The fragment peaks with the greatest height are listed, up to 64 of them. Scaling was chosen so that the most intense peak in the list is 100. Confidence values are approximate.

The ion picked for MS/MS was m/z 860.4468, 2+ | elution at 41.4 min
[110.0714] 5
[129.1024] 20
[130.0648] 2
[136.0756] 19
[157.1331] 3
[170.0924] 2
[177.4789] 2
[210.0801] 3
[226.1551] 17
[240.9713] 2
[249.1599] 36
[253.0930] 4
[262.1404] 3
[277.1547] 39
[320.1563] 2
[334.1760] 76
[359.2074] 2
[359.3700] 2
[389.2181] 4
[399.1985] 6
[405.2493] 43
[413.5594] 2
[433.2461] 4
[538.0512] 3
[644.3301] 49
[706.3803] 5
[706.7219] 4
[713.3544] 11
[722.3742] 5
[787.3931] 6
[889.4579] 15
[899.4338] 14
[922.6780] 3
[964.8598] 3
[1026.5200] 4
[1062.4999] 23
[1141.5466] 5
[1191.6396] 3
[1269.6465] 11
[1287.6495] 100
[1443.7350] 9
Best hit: YLGVPKYWGSGLHDK (0.99)
Modifications: none
Formula: C82H118N20O21
Precursor error: +0.6 ppm
Share of listed intensity explained: 88%
Source protein: Serine/threonine-protein kinase VRK1 (VRK1, Q99986)
Residues: 107-121
Ion assignments: 110.0714 [H immonium] | 129.1024 [y1-H2O] | 136.0756 [Y immonium] | 226.1551 [int PK] | 249.1599 [a2] | 253.0930 [int HD] | 262.1404 [y2] | 277.1547 [b2] | 334.1760 [b3] | 389.2181 [int PKY] | 399.1985 [y3] | 405.2493 [a4] | 433.2461 [b4] | 644.3301 [y11²⁺] | 713.3544 [y7] | 722.3742 [y13²⁺] | 787.3931 [b14²⁺] | 899.4338 [y8] | 1062.4999 [y9] | 1269.6465 [y11-H2O] | 1287.6495 [y11] | 1443.7350 [y13]

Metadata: The biological material was derived from Homo sapiens. Digest: trypsin. Fragmentation mode: HCD.